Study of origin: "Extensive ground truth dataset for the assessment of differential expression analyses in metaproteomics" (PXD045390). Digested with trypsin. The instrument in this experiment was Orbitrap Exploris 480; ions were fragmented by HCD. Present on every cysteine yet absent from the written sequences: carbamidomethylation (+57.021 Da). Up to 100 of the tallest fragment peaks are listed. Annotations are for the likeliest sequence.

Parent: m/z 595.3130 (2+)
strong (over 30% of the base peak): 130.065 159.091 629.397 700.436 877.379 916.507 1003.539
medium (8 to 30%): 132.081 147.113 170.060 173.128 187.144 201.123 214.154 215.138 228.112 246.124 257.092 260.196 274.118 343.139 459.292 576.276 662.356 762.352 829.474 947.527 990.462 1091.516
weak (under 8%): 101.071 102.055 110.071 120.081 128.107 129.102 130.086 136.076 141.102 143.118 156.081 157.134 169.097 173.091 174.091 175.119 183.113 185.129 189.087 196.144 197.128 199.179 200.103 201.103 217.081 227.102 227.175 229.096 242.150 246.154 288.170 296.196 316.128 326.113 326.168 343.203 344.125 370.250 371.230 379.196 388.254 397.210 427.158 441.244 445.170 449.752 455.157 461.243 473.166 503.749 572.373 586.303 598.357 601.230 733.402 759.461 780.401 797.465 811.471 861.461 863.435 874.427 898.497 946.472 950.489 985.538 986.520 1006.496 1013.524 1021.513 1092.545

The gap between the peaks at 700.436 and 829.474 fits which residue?
Measured gap 129.038 versus residue mass 129.043: a match to glutamate (E).

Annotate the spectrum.
immonium W (159.091), y9 (916.507), y10 (1003.539), y6 (629.397), y7 (700.436), y8 (829.474), b2 (274.118), y4 (459.292), y1 (147.113), a2 (246.124), y2 (260.196), int QL-CO (214.154), b3-H2O (343.139), y1-H2O (129.102), y3 (388.254), immonium E (102.055), y5 (572.373), int LA-CO (157.134), y8-H2O (811.471), y1-NH3 (130.086), y9-H2O (898.497), immonium Q (101.071), int QL (242.150), int SE (217.081), int SE-CO (189.087), y10-NH3 (986.520), precursor-H2O²⁺ (586.303), y3-NH3 (371.230), y9-H2O²⁺ (449.752), int AQ (200.103), int LA (185.129)

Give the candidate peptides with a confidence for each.
WSSEAGLAQLK
Confidence: 0.99
Probably co-isolated: VTIDWDTGQR/2 at m/z 595.79, with y1 (175.119), b2 (201.123), y4 (461.243), y5 (576.276), y6 (762.352), y7 (877.379), y8 (990.462), y9 (1091.516)